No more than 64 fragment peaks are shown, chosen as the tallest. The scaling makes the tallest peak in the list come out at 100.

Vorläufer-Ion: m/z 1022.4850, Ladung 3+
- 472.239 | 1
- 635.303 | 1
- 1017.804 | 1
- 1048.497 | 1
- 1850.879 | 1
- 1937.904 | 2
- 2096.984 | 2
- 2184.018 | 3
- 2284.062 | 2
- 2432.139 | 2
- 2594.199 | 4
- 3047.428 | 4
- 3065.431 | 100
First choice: ESAAIYFTSGTSGPPK(+86.04)M(+15.99)AEHSHC(+57.02)SLGIK [very low]
Neutral mass: 3064.433 Da
Fragment annotation:
y16: 1850.879
y17: 1937.904
y19++: 1048.497
y21: 2284.062
y23: 2594.199
b5: 472.239
b6: 635.303
prec: 3065.431

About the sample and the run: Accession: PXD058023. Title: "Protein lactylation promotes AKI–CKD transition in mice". This one is from Mus musculus. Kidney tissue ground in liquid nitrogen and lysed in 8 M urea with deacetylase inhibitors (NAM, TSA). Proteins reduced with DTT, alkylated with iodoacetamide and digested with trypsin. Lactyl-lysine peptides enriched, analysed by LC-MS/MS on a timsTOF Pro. Experimental condition: material: kidney. The digest was prepared with trypsin. What were the spectra measured on? timsTOF Pro. Multiply charged fragments may be listed at their singly charged m/z, since the data were charge-deconvoluted.